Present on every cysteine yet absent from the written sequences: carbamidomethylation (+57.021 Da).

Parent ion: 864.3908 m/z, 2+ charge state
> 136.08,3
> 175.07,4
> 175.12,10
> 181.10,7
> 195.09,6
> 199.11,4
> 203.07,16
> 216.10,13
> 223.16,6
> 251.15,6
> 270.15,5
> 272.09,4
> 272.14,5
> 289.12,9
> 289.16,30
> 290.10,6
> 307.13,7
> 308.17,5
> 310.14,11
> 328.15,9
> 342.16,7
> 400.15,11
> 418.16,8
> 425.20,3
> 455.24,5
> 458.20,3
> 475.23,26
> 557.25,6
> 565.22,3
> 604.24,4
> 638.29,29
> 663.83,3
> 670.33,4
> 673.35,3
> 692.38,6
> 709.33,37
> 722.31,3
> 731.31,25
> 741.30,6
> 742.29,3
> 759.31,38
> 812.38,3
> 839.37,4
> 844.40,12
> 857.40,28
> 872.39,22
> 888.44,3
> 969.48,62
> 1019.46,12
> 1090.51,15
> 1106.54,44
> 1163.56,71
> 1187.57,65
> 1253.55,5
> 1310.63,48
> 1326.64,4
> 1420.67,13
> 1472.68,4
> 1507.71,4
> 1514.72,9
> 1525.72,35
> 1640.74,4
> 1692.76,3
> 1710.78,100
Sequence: SDSQFGHIFAYGENR
Confidence: very high
Alternatives: -
Theoretical neutral mass: 1726.7699 Da | Intensity explained: 68% | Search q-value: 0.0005 | Protein: Biotin carboxylase (SMACR_09567, A0A8S8ZG96) | Position in protein: 494-508 | Precursor neutral mass: 1726.767 Da | Order not fixed by the main ion series: G12-E13
Fragment annotation:
> 136.08,3 <immonium Y>
> 175.07,4 <a2>
> 175.12,10 <y1>
> 181.10,7 <unknown>
> 195.09,6 <int. GH>
> 199.11,4 <unknown>
> 203.07,16 <b2>
> 216.10,13 <int. SQ>
> 223.16,6 <int. HI-CO>
> 251.15,6 <int. HI>
> 270.15,5 <unknown>
> 272.09,4 <b3-H2O>
> 272.14,5 <y2-NH3>
> 289.12,9 <unknown>
> 289.16,30 <y2>
> 290.10,6 <b3>
> 307.13,7 <unknown>
> 308.17,5 <int. GHI>
> 310.14,11 <unknown>
> 328.15,9 <unknown>
> 342.16,7 <int. FGH>
> 400.15,11 <b4-H2O>
> 418.16,8 <b4>
> 425.20,3 <unknown>
> 455.24,5 <int. FGHI>
> 458.20,3 <y4-NH3>
> 475.23,26 <y4>
> 557.25,6 <unknown>
> 565.22,3 <b5>
> 604.24,4 <b6-H2O>
> 638.29,29 <y5>
> 663.83,3 <unknown>
> 670.33,4 <unknown>
> 673.35,3 <unknown>
> 692.38,6 <unknown>
> 709.33,37 <y6>
> 722.31,3 <unknown>
> 731.31,25 <a7>
> 741.30,6 <b7-H2O>
> 742.29,3 <b7-NH3>
> 759.31,38 <b7>
> 812.38,3 <unknown>
> 839.37,4 <y7-NH3>
> 844.40,12 <a8>
> 857.40,28 <unknown>
> 872.39,22 <b8>
> 888.44,3 <unknown>
> 969.48,62 <y8>
> 1019.46,12 <b9>
> 1090.51,15 <unknown>
> 1106.54,44 <y9>
> 1163.56,71 <y10>
> 1187.57,65 <unknown>
> 1253.55,5 <b11>
> 1310.63,48 <y11>
> 1326.64,4 <unknown>
> 1420.67,13 <y12-H2O>
> 1472.68,4 <unknown>
> 1507.71,4 <y13-H2O>
> 1514.72,9 <unknown>
> 1525.72,35 <y13>
> 1640.74,4 <y14>
> 1692.76,3 <unknown>
> 1710.78,100 <unknown>

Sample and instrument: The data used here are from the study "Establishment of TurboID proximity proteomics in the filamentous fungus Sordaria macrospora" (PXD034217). Derived from Sordaria macrospora. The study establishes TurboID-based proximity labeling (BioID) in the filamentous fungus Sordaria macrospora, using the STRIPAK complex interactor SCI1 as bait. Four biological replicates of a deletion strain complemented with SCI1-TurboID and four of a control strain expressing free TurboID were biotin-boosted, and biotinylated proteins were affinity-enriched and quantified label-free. Recorded for this sample: material: mycelium; medium: Sordaria Westergaard's medium with 50 nM biotin and 40 mg/L arginine; time: 4 days growth; treatment: biotin boost 10 µM, 30 min; extract: biotin affinity purification (Strep-Tactin). The peptides result from digestion with trypsin. Run on Q Exactive HF. Note that fragments of known charge are reported as if singly charged.